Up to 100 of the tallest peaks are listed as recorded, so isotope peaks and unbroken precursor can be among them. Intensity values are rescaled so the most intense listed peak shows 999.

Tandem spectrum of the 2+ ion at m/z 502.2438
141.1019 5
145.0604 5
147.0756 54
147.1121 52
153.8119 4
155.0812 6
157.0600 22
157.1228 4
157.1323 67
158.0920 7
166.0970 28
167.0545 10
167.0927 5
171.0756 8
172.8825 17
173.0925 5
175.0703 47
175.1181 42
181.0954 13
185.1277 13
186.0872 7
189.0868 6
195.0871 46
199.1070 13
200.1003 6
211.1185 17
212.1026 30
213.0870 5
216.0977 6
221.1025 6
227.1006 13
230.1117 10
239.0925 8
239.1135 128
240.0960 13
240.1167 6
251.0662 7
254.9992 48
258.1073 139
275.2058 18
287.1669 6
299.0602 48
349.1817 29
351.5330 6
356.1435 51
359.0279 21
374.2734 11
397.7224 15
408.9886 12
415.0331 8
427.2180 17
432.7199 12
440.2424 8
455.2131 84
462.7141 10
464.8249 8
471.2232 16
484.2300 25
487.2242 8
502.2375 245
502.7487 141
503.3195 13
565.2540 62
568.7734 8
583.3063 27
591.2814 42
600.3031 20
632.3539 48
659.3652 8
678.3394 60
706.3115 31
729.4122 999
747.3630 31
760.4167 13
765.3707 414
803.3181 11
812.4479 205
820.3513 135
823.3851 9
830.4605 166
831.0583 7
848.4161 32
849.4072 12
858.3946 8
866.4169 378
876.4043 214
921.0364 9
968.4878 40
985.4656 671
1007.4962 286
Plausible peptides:
1. HTSISESSR (0.99)
Elemental formula: C39H66N14O17 | Calculated monoisotopic mass: 1002.4730 Da | Precursor error: +0.0 ppm | Backbone bonds with an ion: 6 of 8 | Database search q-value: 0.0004 | Protein: Utrophin (UTRN, P46939) | Protein positions: 823-831 | Taxon: Homo sapiens
Ions assigned:
158.0920: y1-NH3+
175.1181: y1+
211.1185: a2+
221.1025: b2-H2O+
239.1135: b2+
240.1167: b2+ iso1
349.1817: y3+
565.2540: y5+
678.3394: y6+
747.3630: y7-H2O+
765.3707: y7+
866.4169: y8+

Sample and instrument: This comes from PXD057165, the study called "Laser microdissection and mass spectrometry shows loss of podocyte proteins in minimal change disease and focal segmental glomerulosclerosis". The sample is from Homo sapiens. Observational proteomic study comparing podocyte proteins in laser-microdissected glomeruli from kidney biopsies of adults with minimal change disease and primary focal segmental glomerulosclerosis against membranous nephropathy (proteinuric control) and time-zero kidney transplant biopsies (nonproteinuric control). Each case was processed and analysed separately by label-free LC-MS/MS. FFPE kidney sections on PEN slides, deparaffinized; glomeruli laser-microdissected; proteins extracted by heating at 98°C in Tris/zwittergent, reduced with TCEP, alkylated with iodoacetamide, digested with trypsin/LysC; label-free LC-MS/MS on Q Exactive. Recorded for this sample: material: kidney glomeruli (laser-microdissected, FFPE biopsy); clinical group: control (time zero kidney transplant). Enzyme: trypsin. Acquisition instrument: Q Exactive.